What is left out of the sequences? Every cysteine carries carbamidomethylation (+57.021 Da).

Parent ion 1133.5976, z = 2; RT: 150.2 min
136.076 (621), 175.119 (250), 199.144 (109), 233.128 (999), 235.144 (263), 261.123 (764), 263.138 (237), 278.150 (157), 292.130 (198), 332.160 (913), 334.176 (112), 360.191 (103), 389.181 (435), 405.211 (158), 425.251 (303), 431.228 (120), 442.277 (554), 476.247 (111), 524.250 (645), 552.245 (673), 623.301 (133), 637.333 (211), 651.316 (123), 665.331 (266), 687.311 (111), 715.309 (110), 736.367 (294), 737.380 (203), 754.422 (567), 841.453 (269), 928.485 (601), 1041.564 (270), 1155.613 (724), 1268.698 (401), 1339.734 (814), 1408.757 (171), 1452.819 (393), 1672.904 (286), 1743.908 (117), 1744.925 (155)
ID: VYPYAGYIAINISSPNTPGLR, probability 99%
Modified residues: none | Formula: C105H160N26O30 | Monoisotopic mass: 2265.1794 Da | Protein: Dihydroorotate dehydrogenase (quinone) (pyrD, B4EVC3) | Species: Proteus mirabilis | Precursor neutral mass: 2265.181 Da | Stretches of unproven order: V1-Y2, Y4-A5, P15-T17, P18-L20
Annotation: immonium Y (136.08), y1 (175.12), internal-YP-CO (233.13), a2 (235.14), internal-YP (261.12), b2 (263.14), internal-YAG (292.13), internal-PYA (332.16), internal-GYI (334.18), b3 (360.19), internal-PYAG (389.18), internal-AGYI (405.21), y4-NH3 (425.25), y4 (442.28), internal-PYAGY (552.25), b6 (651.32), internal-PYAGYI (665.33), y7 (754.42), y8 (841.45), y9 (928.49), y10 (1041.56), y11 (1155.61), y12 (1268.70), y13 (1339.73), y14 (1452.82), y16 (1672.90)

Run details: The study covers Candida albicans and Proteus mirabilis HI4320. Sample conditions: strain: HI4320; medium: KBM cell culture medium; treatment: none (unconditioned medium); time: 5 h. Digested with trypsin. What were the spectra measured on? Q Exactive HF.